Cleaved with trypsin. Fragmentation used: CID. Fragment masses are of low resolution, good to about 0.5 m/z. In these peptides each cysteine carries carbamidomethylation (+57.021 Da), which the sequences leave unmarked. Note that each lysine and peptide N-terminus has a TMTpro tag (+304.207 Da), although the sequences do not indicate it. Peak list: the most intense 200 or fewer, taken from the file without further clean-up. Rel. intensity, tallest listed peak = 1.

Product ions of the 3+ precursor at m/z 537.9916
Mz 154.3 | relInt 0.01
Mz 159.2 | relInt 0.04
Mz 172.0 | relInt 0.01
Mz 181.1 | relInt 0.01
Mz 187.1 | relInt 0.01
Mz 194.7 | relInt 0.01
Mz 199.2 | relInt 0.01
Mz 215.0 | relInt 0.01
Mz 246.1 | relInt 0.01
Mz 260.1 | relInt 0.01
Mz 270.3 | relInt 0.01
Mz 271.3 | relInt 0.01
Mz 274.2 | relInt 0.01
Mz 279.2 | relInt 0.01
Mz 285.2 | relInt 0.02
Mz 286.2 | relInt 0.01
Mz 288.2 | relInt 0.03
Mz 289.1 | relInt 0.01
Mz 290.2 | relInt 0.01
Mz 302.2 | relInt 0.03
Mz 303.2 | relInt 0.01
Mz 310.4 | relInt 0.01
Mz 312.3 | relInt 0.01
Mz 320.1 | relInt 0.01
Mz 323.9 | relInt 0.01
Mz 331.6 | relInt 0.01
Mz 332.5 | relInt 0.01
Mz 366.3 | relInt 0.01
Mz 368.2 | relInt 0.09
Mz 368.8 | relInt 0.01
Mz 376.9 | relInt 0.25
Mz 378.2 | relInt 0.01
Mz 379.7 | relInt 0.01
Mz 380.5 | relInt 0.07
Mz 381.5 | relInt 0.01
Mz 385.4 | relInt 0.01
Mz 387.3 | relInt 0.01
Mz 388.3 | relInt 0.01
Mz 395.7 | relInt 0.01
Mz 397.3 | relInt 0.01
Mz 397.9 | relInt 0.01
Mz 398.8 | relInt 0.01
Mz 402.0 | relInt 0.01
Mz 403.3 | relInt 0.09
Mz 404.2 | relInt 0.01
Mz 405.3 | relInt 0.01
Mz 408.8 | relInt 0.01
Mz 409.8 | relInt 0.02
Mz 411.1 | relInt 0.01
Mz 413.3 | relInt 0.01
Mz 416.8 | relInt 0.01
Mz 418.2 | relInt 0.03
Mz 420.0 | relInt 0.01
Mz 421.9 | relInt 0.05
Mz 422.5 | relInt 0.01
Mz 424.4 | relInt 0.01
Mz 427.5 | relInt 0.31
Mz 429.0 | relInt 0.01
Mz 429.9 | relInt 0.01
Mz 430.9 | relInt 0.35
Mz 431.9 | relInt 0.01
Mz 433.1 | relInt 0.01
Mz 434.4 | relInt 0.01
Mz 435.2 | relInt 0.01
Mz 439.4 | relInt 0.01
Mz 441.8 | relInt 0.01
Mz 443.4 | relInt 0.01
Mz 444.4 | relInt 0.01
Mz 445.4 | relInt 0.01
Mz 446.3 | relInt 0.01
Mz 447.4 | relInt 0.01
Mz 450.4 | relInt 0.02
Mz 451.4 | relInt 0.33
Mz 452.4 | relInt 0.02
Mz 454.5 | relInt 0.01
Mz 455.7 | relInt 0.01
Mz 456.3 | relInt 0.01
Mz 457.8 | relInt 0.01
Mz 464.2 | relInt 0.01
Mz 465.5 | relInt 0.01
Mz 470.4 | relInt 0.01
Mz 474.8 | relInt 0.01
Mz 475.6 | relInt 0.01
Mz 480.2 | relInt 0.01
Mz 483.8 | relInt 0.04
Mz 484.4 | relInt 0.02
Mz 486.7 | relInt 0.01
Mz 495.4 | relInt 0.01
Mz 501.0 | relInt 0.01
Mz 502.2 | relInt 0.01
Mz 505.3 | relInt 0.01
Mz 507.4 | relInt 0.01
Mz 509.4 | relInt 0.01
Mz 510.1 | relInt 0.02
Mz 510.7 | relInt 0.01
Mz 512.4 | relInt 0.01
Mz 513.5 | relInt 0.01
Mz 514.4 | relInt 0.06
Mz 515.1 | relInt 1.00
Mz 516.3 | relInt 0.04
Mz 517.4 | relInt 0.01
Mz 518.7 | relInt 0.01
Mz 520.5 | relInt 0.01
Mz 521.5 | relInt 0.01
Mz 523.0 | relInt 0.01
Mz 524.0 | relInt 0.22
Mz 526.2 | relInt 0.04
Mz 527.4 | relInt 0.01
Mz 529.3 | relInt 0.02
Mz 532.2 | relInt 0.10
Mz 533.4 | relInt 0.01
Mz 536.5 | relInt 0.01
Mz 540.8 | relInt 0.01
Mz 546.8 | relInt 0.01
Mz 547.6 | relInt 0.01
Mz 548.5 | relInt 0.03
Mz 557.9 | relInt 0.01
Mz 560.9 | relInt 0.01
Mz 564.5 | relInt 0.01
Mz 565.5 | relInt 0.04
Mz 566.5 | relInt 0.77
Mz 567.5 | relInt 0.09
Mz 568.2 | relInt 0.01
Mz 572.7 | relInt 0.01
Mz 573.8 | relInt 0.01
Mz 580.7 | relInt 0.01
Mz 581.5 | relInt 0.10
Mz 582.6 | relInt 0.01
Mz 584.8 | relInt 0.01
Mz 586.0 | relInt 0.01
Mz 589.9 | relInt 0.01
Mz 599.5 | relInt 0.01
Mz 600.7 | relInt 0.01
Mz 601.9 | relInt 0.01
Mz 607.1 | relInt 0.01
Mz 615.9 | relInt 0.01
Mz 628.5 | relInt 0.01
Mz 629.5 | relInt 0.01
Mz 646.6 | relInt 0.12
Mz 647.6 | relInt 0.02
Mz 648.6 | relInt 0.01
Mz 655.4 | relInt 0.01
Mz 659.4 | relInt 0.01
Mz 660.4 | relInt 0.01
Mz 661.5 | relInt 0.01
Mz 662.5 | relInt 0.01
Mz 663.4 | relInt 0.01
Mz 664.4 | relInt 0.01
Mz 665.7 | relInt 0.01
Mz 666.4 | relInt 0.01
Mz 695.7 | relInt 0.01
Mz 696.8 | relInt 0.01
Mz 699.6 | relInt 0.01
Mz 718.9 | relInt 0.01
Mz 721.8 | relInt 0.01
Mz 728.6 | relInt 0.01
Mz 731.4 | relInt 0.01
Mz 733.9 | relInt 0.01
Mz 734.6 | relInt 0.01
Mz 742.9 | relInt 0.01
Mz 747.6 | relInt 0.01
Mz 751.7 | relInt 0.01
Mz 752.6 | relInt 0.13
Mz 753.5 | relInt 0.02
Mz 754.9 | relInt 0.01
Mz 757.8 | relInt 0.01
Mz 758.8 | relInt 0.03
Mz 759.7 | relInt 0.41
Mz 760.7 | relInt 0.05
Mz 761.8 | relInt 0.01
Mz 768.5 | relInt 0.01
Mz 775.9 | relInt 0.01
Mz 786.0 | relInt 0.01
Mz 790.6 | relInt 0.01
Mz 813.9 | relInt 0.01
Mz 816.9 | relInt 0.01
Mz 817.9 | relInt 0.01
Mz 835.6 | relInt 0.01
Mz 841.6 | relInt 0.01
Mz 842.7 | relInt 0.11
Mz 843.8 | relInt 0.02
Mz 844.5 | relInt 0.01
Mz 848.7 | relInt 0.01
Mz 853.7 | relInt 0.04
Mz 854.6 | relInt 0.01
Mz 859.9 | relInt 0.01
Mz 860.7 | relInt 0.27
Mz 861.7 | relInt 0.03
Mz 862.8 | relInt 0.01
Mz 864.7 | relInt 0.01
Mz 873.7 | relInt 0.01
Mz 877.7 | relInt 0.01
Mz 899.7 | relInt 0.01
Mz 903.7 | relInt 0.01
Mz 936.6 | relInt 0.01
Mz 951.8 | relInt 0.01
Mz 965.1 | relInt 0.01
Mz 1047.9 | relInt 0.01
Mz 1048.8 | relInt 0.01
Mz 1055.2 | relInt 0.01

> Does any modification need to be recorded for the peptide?
The answer is no.

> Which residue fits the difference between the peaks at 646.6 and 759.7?
Delta = 113.1; match: leucine or isoleucine (L/I) (residue mass 113.1).

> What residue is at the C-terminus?
The residue is lysine (K).

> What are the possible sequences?
EVLITWDK
Confidence: near certain, 99%

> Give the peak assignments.
b_6-H2O++: 515.1
y_2: 566.5
b_4: 759.7
b_5++: 430.9
y_1: 451.4
y_4++: 427.5
b_5: 860.7
y_3++: 376.9
b_6++: 524.0
y_3: 752.6
b_3: 646.6
b_5-H2O: 842.7
y_2 isotope: 567.5
b_4++: 380.5
b_4 isotope: 760.7
b_5-H2O++: 421.9
y_5++: 483.8
immonium W: 159.2
y_4: 853.7
b_5 isotope: 861.7
y_2-H2O: 548.5
y_1 isotope: 452.4
y_3 isotope: 753.5
b_3 isotope: 647.6
b_5-H2O isotope: 843.8
y_4 isotope: 854.6